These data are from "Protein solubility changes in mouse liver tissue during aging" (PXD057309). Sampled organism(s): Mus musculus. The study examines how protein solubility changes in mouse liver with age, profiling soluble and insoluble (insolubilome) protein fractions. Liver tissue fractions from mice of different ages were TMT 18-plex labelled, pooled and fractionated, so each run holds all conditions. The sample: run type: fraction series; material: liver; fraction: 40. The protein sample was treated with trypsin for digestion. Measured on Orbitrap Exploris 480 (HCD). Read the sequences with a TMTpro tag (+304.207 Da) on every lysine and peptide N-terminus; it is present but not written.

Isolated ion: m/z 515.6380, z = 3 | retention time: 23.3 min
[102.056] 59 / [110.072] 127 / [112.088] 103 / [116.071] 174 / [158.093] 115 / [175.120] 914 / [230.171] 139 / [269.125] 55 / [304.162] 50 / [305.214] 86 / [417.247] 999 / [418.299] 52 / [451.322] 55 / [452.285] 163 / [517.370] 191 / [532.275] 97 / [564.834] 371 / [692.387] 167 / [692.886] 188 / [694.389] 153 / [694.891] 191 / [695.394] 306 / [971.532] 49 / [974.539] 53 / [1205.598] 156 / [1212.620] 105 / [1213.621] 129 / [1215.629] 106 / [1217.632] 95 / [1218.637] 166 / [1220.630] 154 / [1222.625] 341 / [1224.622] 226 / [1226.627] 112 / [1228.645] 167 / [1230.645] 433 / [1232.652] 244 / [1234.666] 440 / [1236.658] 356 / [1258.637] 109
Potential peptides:
1) FEKDLER - almost certain
Calculated monoisotopic mass: 1543.8855 Da; Precursor error: +4.3 ppm; Matched intensity: 36%; Protein match: V-type proton ATPase subunit D (Atp6v1d, P57746); Taxon: Mus musculus; Observed mass: 1543.892 Da
Assignments:
  175.12 y1
  304.16 y2
  417.25 y3
  532.28 y4
  452.29 b1
  564.83 b4^2+
  158.09 y1-NH3
  102.06 E immonium
  112.09 R-NH3 immonium
  305.21 intact tag